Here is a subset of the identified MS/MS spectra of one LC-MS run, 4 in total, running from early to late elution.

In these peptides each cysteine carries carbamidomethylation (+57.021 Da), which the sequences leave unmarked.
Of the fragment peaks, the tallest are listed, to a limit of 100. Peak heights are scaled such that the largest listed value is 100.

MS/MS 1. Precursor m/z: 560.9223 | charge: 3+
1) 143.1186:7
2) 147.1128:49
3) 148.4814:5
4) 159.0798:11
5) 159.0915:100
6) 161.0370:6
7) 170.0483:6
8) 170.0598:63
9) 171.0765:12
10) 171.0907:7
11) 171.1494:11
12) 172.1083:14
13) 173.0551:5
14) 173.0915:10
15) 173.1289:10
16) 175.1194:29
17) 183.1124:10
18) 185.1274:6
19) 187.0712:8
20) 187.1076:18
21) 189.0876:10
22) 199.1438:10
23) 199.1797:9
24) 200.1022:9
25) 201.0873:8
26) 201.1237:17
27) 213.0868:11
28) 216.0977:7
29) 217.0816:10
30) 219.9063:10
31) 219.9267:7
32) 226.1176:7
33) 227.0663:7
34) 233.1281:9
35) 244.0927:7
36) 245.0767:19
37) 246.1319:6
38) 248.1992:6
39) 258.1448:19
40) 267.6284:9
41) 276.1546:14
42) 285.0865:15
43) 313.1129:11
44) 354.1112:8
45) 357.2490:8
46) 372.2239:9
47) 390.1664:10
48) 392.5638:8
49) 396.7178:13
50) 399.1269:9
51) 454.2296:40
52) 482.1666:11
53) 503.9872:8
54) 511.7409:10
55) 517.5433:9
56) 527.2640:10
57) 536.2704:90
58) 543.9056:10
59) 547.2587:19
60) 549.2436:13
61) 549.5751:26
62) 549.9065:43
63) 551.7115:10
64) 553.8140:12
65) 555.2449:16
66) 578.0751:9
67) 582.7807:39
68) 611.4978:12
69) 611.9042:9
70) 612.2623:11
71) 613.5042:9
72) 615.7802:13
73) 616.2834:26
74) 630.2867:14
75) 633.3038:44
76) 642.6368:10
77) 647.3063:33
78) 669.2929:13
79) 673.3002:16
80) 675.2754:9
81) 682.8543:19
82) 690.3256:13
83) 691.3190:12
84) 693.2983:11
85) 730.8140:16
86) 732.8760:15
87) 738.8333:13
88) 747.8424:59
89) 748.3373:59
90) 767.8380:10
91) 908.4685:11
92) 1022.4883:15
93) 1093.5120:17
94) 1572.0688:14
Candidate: WN(deam)NTAADDKQPYEK
ID confidence: high
Lower-ranked matches: none in contention
PTMs: deamidation on N2
Formula: C73H105N19O27
Mass error: +1.4 ppm
Backbone bonds with an ion: 11 of 13
Organism: Homo sapiens
Stretches of unproven order: K9-Q10, P11-Y12
Peaks accounted for: 147.1128 is y1, 159.0915 is imm(W), 173.0915 is internal TA, 187.0712 is internal AD, 216.0977 is internal NT, 226.1176 is internal QP, 258.1448 is y2-H2O, 276.1546 is y2, 285.0865 is b2-NH3, 390.1664 is internal PYE, 396.7178 is y6++, 399.1269 is b3-NH3, 454.2296 is y7++, 511.7409 is y8++, 536.2704 is y4, 547.2587 is y9++, 555.2449 is precursor-NH3+++, 582.7807 is y10++, 633.3038 is y11++, 647.3063 is y5-NH3, 690.3256 is y12++, 738.8333 is y13-H2O++, 747.8424 is y13++, 748.3373 is y13++ isotope, 767.8380 is b13++, 1022.4883 is y8, 1093.5120 is y9

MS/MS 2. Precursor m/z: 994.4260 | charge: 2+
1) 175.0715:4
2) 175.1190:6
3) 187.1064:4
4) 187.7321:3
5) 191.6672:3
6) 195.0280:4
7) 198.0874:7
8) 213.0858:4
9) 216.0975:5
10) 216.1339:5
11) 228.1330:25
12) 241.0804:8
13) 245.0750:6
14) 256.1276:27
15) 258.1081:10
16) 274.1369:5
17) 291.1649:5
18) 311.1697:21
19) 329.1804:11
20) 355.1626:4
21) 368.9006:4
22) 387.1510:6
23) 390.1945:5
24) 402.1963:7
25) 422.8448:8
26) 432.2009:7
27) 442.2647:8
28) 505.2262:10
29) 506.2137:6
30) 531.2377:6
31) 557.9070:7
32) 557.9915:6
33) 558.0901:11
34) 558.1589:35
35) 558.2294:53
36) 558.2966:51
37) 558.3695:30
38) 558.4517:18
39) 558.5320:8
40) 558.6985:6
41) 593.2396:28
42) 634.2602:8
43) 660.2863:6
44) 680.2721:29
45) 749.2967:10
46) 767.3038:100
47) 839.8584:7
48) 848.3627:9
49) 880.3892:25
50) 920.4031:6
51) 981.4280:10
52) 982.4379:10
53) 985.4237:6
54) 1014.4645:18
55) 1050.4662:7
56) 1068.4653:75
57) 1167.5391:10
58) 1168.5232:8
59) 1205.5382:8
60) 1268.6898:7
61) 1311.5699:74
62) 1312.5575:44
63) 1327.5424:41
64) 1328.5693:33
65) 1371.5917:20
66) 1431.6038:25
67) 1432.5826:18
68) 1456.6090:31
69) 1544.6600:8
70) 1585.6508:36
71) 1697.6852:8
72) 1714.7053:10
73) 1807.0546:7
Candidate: SSVQEECVSTISSSKDED selected as M+1
ID confidence: fairly high
Lower-ranked matches: none in contention
PTMs: only the fixed ones
Formula: C77H127N21O38S
Backbone bonds with an ion: 13 of 17
Organism: Homo sapiens
Stretches of unproven order: K15-D18
Peaks accounted for: 175.0715 is b2, 187.1064 is internal SV, 216.1339 is internal SK, 228.1330 is internal VQ, 245.0750 is y2-H2O, 256.1276 is b3-H2O, 258.1081 is internal QE, 274.1369 is b3, 387.1510 is internal QEE, 390.1945 is internal SSSK, 402.1963 is b4, 506.2137 is y4, 531.2377 is b5, 593.2396 is y5, 660.2863 is b6, 680.2721 is y6, 749.2967 is y7-H2O, 767.3038 is y7, 848.3627 is y15-H2O++, 880.3892 is y8, 981.4280 is y9, 982.4379 is y9 isotope, 985.4237 is precursor-NH3++, 1050.4662 is y10-H2O, 1068.4653 is y10, 1167.5391 is y11, 1327.5424 is y12, 1456.6090 is y13, 1585.6508 is y14

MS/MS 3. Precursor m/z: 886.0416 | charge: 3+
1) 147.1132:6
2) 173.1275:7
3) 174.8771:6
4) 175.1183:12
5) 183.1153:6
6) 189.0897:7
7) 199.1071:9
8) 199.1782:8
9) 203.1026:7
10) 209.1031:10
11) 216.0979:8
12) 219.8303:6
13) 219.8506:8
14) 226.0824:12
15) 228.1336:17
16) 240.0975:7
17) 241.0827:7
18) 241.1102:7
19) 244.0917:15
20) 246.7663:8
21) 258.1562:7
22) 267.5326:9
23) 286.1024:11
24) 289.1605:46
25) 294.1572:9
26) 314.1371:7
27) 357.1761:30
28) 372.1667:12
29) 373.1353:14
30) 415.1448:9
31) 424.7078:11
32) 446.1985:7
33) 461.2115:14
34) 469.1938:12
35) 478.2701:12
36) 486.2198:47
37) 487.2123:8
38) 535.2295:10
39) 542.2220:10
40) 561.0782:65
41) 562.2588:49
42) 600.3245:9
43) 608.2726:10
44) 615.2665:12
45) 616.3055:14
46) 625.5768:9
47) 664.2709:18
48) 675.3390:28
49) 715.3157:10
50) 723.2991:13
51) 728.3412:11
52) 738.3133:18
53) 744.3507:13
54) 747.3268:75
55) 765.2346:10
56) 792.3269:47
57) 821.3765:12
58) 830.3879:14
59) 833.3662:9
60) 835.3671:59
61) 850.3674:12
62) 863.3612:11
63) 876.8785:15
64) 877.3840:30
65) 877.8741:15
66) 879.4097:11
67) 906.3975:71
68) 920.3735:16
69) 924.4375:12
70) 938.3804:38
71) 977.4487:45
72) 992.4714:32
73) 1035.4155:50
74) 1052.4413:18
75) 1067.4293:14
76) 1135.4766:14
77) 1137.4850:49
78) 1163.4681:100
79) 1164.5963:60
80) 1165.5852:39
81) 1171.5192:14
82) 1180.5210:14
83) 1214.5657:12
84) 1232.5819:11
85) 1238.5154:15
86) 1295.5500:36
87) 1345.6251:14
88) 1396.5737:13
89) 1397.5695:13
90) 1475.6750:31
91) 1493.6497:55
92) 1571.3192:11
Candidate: AHYYEQNEQPTGTCAACITGDNR
ID confidence: high
Lower-ranked matches: none in contention
PTMs: only the fixed ones
Formula: C108H162N34O41S2
Mass error: -1.8 ppm
Backbone bonds with an ion: 19 of 22
Organism: Homo sapiens
Stretches of unproven order: A1-H2, N7-E8, G20-D21
Peaks accounted for: 175.1183 is y1, 199.1071 is internal PT, 209.1031 is b2, 216.0979 is internal NE-CO, 226.0824 is internal NE-H2O, 244.0917 is internal NE, 289.1605 is y2, 357.1761 is internal PTGT, 372.1667 is b3, 461.2115 is y4, 535.2295 is b4, 562.2588 is y5, 664.2709 is b5, 675.3390 is y6, 738.3133 is y14-H2O++, 747.3268 is y14++, 792.3269 is b6, 835.3671 is y7, 906.3975 is y8, 977.4487 is y9, 1035.4155 is b8, 1052.4413 is y19-H2O++, 1135.4766 is a9, 1137.4850 is y10, 1163.4681 is b9, 1238.5154 is y11, 1295.5500 is y12, 1396.5737 is y13, 1397.5695 is y13 isotope, 1493.6497 is y14

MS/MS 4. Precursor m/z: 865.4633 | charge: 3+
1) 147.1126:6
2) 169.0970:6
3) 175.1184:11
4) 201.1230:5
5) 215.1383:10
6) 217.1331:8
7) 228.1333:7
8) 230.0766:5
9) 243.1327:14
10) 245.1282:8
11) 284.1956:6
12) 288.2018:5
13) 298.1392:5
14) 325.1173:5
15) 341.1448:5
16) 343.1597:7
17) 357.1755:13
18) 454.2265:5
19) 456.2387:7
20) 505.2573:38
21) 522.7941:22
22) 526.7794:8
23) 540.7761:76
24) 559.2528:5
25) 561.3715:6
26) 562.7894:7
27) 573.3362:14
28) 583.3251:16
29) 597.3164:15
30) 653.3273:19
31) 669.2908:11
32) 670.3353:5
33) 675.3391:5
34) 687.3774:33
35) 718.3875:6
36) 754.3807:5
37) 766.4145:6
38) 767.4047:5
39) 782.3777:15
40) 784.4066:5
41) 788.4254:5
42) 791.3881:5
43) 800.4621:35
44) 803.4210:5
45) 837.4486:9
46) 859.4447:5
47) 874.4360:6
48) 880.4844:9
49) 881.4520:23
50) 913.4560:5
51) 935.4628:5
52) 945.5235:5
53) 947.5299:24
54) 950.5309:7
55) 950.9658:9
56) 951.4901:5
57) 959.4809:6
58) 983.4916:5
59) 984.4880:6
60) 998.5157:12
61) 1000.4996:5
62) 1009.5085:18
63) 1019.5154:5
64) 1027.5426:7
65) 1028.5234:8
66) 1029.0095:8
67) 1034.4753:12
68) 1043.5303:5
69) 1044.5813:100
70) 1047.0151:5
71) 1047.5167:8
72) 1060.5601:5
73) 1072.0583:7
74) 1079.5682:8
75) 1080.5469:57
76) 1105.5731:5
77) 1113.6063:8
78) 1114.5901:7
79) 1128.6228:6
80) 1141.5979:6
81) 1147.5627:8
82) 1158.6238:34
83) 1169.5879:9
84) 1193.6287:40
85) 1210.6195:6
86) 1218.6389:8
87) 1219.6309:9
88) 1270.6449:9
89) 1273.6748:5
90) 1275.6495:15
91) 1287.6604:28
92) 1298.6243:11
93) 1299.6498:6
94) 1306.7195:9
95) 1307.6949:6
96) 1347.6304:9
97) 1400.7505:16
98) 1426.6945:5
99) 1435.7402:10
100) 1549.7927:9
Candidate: PAEYAHLVQAIIENPFLNGEVIR selected as M+1
ID confidence: fairly high
Lower-ranked matches: none in contention
PTMs: none
Formula: C119H185N31O34
Backbone bonds with an ion: 17 of 22
Organism: Homo sapiens
Stretches of unproven order: P1-A2, Y4-H6, G19-V21
Peaks accounted for: 169.0970 is b2, 175.1184 is y1, 215.1383 is internal IE-CO, 217.1331 is internal PF-CO, 228.1333 is internal VQ, 243.1327 is internal IE, 245.1282 is internal PF, 288.2018 is y2, 298.1392 is b3, 341.1448 is internal ENP, 357.1755 is internal IEN, 454.2265 is internal IENP, 505.2573 is b9++, 522.7941 is y9++, 540.7761 is b10++, 573.3362 is y5, 597.3164 is b11++, 669.2908 is b6, 687.3774 is y6, 718.3875 is b13++, 782.3777 is b7, 800.4621 is y7, 859.4447 is precursor-NH3+++, 881.4520 is b8, 947.5299 is y8, 1009.5085 is b9, 1044.5813 is y9, 1080.5469 is b10, 1141.5979 is y10-NH3, 1158.6238 is y10, 1193.6287 is b11, 1270.6449 is y11-NH3, 1287.6604 is y11, 1306.7195 is b12, 1400.7505 is y12, 1435.7402 is b13, 1549.7927 is b14

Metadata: Sampled organism(s): Homo sapiens. Sample conditions: strain: NB4; material: cells; medium: RPMI-1640; method: label-free nanoLC-MS/MS, Q Exactive, Top10 HCD. Fragmentation by HCD.